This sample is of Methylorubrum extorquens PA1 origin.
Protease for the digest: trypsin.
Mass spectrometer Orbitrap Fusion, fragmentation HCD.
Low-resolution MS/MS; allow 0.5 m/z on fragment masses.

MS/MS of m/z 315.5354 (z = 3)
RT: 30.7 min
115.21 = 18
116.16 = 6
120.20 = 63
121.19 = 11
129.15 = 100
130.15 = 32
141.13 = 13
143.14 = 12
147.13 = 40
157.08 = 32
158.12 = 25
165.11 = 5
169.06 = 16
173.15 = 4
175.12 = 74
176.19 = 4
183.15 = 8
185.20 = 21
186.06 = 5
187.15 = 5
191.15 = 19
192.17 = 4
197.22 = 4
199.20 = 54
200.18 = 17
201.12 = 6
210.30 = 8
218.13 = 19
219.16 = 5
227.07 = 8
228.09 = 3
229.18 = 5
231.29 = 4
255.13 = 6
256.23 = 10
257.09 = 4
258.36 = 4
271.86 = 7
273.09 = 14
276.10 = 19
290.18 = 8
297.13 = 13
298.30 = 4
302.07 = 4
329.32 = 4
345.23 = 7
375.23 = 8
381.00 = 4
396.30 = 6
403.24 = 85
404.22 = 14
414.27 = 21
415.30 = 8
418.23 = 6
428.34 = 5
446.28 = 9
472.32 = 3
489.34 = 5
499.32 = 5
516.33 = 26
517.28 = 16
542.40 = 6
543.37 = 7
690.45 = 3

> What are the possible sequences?
LAAFKVPAK
P(correct): 0.99

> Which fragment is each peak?
147.13	y1
218.13	y2
414.27	y4
542.40	y5
271.86	y5(2+)
345.23	y6(2+)
185.20	b2
256.23	b3
403.24	b4
129.15	y1-H2O
297.13	y3-H2O
157.08	a2
120.20	imm(F)
404.22	b4 iso1

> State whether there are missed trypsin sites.
The sequence shows 1: after K5.

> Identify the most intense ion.
The signal at m/z 129.15 is annotated y1-H2O: the last residue (K), charge 1+ after loss of water.

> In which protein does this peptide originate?
Putative acyl-coenzyme A synthetase (TK0001_3780, A0A2N9ASX2), residues 493 to 501 (not unique: other genes encoding it, 1).

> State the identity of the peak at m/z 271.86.
At m/z 271.86: y5(2+), corresponding to the last 5 residues (KVPAK), charge 2+.